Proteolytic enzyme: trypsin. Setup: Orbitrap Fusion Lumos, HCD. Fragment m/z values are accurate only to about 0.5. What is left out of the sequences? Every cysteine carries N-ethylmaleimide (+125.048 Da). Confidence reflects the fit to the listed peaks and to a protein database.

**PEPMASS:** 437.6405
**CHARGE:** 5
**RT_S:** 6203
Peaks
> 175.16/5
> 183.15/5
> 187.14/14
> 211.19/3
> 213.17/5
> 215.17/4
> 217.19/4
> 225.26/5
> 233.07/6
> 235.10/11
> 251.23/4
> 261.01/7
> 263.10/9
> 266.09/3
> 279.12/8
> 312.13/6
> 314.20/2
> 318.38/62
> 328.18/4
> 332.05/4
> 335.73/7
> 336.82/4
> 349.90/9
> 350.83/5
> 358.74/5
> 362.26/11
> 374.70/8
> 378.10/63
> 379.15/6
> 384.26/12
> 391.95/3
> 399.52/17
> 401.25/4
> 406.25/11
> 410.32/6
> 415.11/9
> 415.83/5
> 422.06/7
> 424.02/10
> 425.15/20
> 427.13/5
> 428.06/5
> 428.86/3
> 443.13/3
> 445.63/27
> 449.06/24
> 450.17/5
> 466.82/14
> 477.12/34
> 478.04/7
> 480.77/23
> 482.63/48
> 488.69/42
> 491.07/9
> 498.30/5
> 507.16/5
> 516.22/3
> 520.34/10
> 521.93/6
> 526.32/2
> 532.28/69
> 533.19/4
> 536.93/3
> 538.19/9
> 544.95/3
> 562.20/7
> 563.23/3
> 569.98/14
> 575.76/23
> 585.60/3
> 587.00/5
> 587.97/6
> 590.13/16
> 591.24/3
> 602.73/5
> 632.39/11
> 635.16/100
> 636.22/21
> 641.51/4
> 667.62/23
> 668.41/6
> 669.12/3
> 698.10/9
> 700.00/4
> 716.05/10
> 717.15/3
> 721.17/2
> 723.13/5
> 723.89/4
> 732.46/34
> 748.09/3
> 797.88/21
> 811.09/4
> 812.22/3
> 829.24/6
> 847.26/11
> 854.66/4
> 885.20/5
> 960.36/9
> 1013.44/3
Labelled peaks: 235.10 a2 | 263.10 b2 | 312.13 y2 | 318.38 y5^2+ | 374.70 y6^2+ | 378.10 b3 | 379.15 b3 M+1 | 384.26 y9^3+ | 425.15 y3 | 445.63 y11^3+ | 477.12 b4 | 478.04 b4 M+1 | 488.69 y12^3+ | 520.34 y4-H2O | 532.28 y13^3+ | 538.19 y4 | 569.98 y14^3+ | 575.76 y9^2+ | 590.13 b5 | 591.24 b5 M+1 | 632.39 y10^2+ | 635.16 y5 | 636.22 y5 M+1 | 721.17 b6 | 732.46 y12^2+ | 797.88 y13^2+ | 1013.44 y8
Shortlist:
1. VYDVLMEAIHQHLPLLHR (almost certain)
Mass error: -0.6 ppm
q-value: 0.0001